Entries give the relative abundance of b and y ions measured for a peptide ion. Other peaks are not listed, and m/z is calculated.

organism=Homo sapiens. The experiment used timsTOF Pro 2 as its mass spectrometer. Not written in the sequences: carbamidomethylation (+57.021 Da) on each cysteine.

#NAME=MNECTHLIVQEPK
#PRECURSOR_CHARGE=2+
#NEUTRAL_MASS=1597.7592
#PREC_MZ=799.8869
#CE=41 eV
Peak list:
(244.166, 1000) y2
(246.091, 994) b2
(375.133, 699) b3
(501.267, 484) y4
(535.164, 693) b4
(600.335, 471) y5
(713.419, 268) y6
(773.271, 811) b6
(826.503, 203) y7
(886.355, 902) b7
(963.562, 902) y8
(999.439, 477) b8
(1064.610, 464) y9
(1098.507, 464) b9
(1226.566, 647) b10
(1355.608, 458) b11
//

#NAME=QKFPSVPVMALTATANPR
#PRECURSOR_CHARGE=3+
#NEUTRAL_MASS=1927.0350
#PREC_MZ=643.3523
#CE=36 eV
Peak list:
(257.161, 353) b2
(344.195, 400) b6^2
(392.721, 558) b7^2
(404.229, 131) b3
(457.252, 236) y4
(501.282, 275) b4
(507.776, 469) b9^2
(543.294, 294) b10^2
(558.299, 325) y5
(588.314, 314) b5
(621.337, 339) y12^2
(629.337, 986) y6
(687.382, 306) b6
(714.387, 331) y14^2
(730.384, 1000) y7
(784.435, 300) b7
(843.468, 417) y8
(883.504, 247) b8
(914.505, 317) y9
(1014.544, 272) b9
(1045.546, 300) y10
//

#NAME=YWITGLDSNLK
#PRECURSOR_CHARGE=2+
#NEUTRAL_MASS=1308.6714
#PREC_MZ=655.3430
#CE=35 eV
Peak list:
(350.150, 683) b2
(374.240, 344) y3
(461.272, 537) y4
(463.234, 317) b3
(564.282, 173) b4
(576.299, 158) y5
(621.303, 107) b5
(689.383, 246) y6
(734.387, 162) b6
(746.404, 652) y7
(847.452, 1000) y8
(960.536, 271) y9
(1146.615, 255) y10
//

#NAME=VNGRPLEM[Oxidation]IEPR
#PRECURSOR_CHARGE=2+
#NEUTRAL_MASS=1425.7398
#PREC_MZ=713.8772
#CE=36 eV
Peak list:
(271.140, 994) b3
(272.172, 1000) y2
(427.241, 656) b4
(661.334, 749) y5
(766.421, 436) b7
(903.460, 393) y7
(1000.513, 129) y8
(1155.583, 479) b10
//

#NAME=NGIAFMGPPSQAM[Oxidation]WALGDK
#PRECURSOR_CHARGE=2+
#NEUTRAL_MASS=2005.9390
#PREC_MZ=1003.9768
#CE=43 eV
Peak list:
(285.156, 607) b3
(319.161, 489) y3
(356.193, 557) b4
(432.245, 531) y4
(503.261, 534) b5
(503.282, 389) y5
(634.302, 1000) b6
(689.362, 431) y6
(691.323, 802) b7
(788.376, 489) b8
(836.397, 412) y7
(907.434, 267) y8
(1122.525, 389) y10
(1219.578, 611) y11
(1316.630, 233) y12
(1318.592, 546) b13
(1373.652, 275) y13
(1504.692, 332) y14
//

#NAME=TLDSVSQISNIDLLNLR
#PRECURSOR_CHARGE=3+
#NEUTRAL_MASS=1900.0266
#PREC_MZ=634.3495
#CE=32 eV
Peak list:
(215.139, 910) b2
(288.203, 490) y2
(330.166, 945) b3
(372.224, 1000) y6^2
(402.246, 883) y3
(417.198, 731) b4
(515.330, 648) y4
(603.298, 600) b6
(628.414, 579) y5
(731.357, 786) b7
(743.441, 704) y6
(844.441, 724) b8
(856.525, 759) y7
(970.568, 331) y8
(1057.600, 476) y9
//

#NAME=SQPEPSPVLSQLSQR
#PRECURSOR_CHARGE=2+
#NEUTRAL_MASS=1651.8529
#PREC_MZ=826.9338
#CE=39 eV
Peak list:
(216.098, 1000) b2
(390.210, 688) y3
(442.193, 403) b4
(626.278, 251) b6
(631.352, 503) y5
(718.384, 544) y6
(723.331, 576) b7
(822.399, 211) b8
(831.468, 406) y7
(935.483, 223) b9
(1022.515, 242) b10
(1027.589, 604) y9
(1114.621, 314) y10
(1211.674, 255) y11
(1263.658, 41) b12
(1340.717, 157) y12
(1437.770, 346) y13
//

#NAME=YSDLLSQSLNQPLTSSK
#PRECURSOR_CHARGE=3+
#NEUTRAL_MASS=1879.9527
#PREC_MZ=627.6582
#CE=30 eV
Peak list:
(316.684, 677) y6^2
(321.177, 385) y3
(366.130, 300) b3
(380.714, 635) y7^2
(422.225, 606) y4
(437.735, 428) y8^2
(479.214, 802) b4
(494.277, 396) y9^2
(535.309, 303) y5
(592.298, 414) b5
(601.822, 516) y11^2
(632.361, 1000) y6
(645.338, 513) y12^2
(679.330, 306) b6
(701.880, 343) y13^2
(760.420, 388) y7
(807.388, 130) b7
(859.452, 385) y16^2
(874.463, 915) y8
(894.420, 286) b8
(987.547, 232) y9
(1074.579, 156) y10
(1289.670, 198) y12
//

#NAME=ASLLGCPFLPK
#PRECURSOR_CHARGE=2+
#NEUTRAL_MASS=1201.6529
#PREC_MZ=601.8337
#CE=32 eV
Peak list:
(272.160, 1000) b3
(357.250, 504) y3
(385.245, 427) b4
(818.423, 884) y7
(931.507, 363) y8
//

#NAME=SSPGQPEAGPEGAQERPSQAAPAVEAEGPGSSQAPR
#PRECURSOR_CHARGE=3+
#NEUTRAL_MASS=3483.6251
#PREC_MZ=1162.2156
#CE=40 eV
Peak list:
(272.172, 935) y2
(799.406, 514) y8
(856.427, 361) y9
(981.451, 120) b20^2
(1016.970, 185) b21^2
(1165.512, 107) b13
(1185.549, 380) y12
(1452.708, 435) y15
(1514.721, 1000) y31^2
//

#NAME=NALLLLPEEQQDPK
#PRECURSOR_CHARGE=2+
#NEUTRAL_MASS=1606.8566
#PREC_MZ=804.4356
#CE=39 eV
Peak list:
(299.171, 1000) b3
(412.255, 576) b4
(525.340, 436) b5
(615.310, 597) y5
(638.424, 580) b6
(970.448, 551) y8
(1083.532, 370) y9
(1196.616, 375) y10
(1309.700, 510) y11
//

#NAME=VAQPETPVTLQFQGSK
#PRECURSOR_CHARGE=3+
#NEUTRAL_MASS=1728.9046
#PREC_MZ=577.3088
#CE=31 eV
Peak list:
(299.171, 751) b3
(454.745, 708) y8^2
(525.267, 326) b5
(566.293, 476) y5
(626.314, 434) b6
(694.352, 502) y6
(716.378, 1000) y13^2
(807.436, 103) y7
(822.436, 798) b8
(908.484, 309) y8
(1104.605, 605) y10
//

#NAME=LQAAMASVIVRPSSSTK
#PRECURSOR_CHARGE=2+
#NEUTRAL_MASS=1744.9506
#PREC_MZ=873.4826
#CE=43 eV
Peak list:
(384.224, 833) b4
(606.309, 857) y6
(673.334, 524) b7
(762.410, 413) y7
(974.563, 500) y9
(1140.656, 548) b11
(1160.663, 1000) y11
//

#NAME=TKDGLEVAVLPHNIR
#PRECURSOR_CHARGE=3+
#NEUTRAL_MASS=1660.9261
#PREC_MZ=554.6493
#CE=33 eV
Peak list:
(270.156, 157) y4^2
(288.203, 69) y2
(318.682, 188) y5^2
(322.666, 170) b6^2
(345.177, 10) b3
(372.200, 114) b7^2
(375.224, 167) y6^2
(402.246, 152) y3
(407.719, 152) b8^2
(424.759, 144) y7^2
(457.253, 138) b9^2
(509.811, 150) y9^2
(515.282, 117) b5
(539.305, 231) y4
(636.358, 1000) y5
(644.325, 130) b6
(659.385, 34) y12^2
(716.899, 132) y13^2
(743.393, 89) b7
(744.414, 47) b14^2
(749.442, 132) y6
(780.946, 132) y14^2
(814.430, 243) b8
(848.510, 115) y7
(913.499, 94) b9
(919.547, 183) y8
(1018.616, 169) y9
(1026.583, 56) b10
(1147.658, 127) y10
//